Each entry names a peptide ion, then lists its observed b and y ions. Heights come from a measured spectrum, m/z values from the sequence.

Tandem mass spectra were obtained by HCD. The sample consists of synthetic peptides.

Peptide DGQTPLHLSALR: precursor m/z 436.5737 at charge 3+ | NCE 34
348.711 100 (y6++)
453.780 65 (y8++)
446.272 59 (y4)
559.356 54 (y5)
504.303 32 (y9++)
696.415 32 (y6)
175.119 31 (y1)
173.056 29 (b2)
405.253 20 (y7++)
359.240 11 (y3)
301.114 10 (b3)
809.499 10 (y7)
288.203 8 (y2)
906.552 8 (y8)
402.162 3 (b4)
280.182 2 (y5++)
596.844 1 (y11++)

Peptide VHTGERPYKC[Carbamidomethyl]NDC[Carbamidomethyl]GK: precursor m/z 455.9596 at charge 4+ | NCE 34
237.135 100 (b2)
364.165 96 (y3)
528.901 90 (y13+++)
742.324 56 (y12++)
479.192 47 (y4)
753.265 39 (y6)
574.588 38 (y14+++)
593.235 38 (y5)
204.134 36 (y2)
792.848 35 (y13++)
147.113 30 (y1)
495.219 18 (y12+++)
571.242 15 (y9++)
377.136 10 (y6++)
441.184 9 (y7++)
713.814 9 (y11++)
881.360 9 (y7)
649.292 8 (y10++)
338.182 7 (b3)
433.197 6 (y10+++)
558.909 5 (b14+++)
524.246 4 (b5)
534.783 4 (b9++)

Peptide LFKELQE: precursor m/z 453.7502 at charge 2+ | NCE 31
646.341 100 (y5)
793.409 58 (y6)
148.060 56 (y1)
518.297 44 (b4)
261.160 17 (b2)
276.119 15 (y2)
631.381 12 (b5)

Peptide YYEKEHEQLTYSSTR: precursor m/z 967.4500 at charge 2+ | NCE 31
1221.586 100 (y10)
739.865 66 (y12++)
804.387 58 (y13++)
1084.527 52 (y9)
955.484 49 (y8)
1350.628 49 (y11)
714.342 40 (y6)
713.314 37 (b5)
827.426 34 (y7)
979.416 25 (b7)
327.134 24 (b2)
613.294 22 (y5)
850.373 21 (b6)
885.918 21 (y14++)
450.231 19 (y4)
456.177 19 (b3)
584.271 13 (b4)
611.297 13 (y10++)
175.119 12 (y1)
1220.558 12 (b9)
363.199 10 (y3)
1107.474 9 (b8)
1478.723 9 (y12)
675.818 4 (y11++)
1484.669 4 (b11)
276.167 3 (y2)
786.354 3 (b12++)

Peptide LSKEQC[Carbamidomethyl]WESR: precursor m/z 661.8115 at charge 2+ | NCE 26
561.753 100 (y8++)
605.269 79 (y9++)
994.405 59 (y7)
865.362 37 (y6)
262.151 27 (y2)
737.304 24 (y5)
458.261 16 (b4)
1061.472 13 (b8)
577.273 10 (y4)
1122.500 10 (y8)
329.218 9 (b3)
391.194 8 (y3)
586.320 8 (b5)
175.119 5 (y1)
201.123 5 (b2)
746.350 3 (b6)
932.429 3 (b7)

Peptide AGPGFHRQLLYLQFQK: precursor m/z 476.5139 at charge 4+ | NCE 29
539.301 100 (b10++)
620.833 85 (b11++)
482.759 63 (b9++)
422.240 48 (y3)
550.298 38 (y4)
592.330 32 (y14+++)
611.337 28 (y15+++)
677.375 27 (b12++)
663.382 26 (y5)
839.465 19 (y13++)
147.113 16 (y1)
129.066 15 (b2)
826.446 15 (y6)
426.217 14 (b8++)
275.171 12 (y2)
737.420 8 (y11++)
362.188 5 (b7++)
586.314 5 (b15+++)
741.404 5 (b13++)
939.530 5 (y7)
1077.595 5 (b10)
668.890 4 (y10++)
211.624 3 (y3++)
332.195 3 (y5++)
359.870 3 (b10+++)
723.369 3 (b7)
810.954 3 (y12++)
1240.659 3 (b11)
226.119 2 (b3)
322.175 2 (b9+++)
559.979 2 (y13+++)
567.267 2 (b6)
964.511 2 (b9)